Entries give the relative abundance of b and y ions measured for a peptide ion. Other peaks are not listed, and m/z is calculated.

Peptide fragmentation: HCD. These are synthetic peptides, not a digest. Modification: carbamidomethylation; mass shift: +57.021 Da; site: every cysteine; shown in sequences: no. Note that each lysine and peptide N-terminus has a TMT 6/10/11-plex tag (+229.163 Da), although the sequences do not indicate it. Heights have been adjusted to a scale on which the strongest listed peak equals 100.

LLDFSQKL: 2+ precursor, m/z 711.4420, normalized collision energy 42
343.254 90 b1 / 456.338 25 b2
489.360 23 y2 / 571.365 100 b3
617.418 18 y3 / 704.450 22 y4
718.434 14 b4 / 805.466 15 b5
851.519 30 y5 / 933.524 12 b6
966.546 19 y6 / 1079.630 12 y7

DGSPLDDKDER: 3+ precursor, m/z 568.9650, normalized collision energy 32
175.119 12 y1 / 304.162 65 y2
345.197 4 b1 / 388.727 11 y4(2+)
446.240 20 y5(2+) / 489.251 9 b3
608.822 3 y8(2+) / 643.853 3 b8(2+)
680.849 8 y10(2+) / 699.387 2 b5
701.367 100 b9(2+) / 765.888 14 b10(2+)
814.414 12 b6 / 929.441 7 b7

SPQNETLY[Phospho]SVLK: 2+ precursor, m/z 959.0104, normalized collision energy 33
317.202 100 b1 / 376.276 79 y1
414.255 2 b2 / 489.360 39 y2
542.314 15 b3 / 588.428 10 y3
656.357 15 b4 / 675.460 20 y4
785.399 27 b5 / 800.913 38 y11(2+)
886.447 13 b6 / 918.490 29 y5
999.531 12 b7 / 1031.574 12 y6
1132.622 21 y7 / 1242.561 6 b8
1261.664 5 y8 / 1329.593 3 b9
1375.707 8 y9 / 1428.661 7 b10
1541.745 12 b11 / 1600.818 24 y11

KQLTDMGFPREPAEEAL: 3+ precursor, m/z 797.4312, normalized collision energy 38
132.102 25 y1 / 203.139 17 y2
294.218 14 b1(2+) / 358.247 34 b2(2+)
414.789 22 b3(2+) / 465.313 13 b4(2+)
522.826 100 b5(2+) / 587.428 12 b1
588.347 15 b6(2+) / 616.857 39 b7(2+)
629.314 4 y6 / 690.391 32 b8(2+)
738.918 2 b9(2+) / 816.968 2 b10(2+)
828.571 2 b3 / 965.535 3 b13(2+)
1011.511 12 y9 / 1030.056 10 b14(2+)
1044.645 11 b5 / 1094.577 11 b15(2+)
1130.096 2 b16(2+) / 1158.579 3 y10
1175.686 2 b6 / 1215.600 7 y11
1232.707 3 b7 / 1346.641 16 y12
1379.776 4 b8 / 1461.668 2 y13
1562.716 2 y14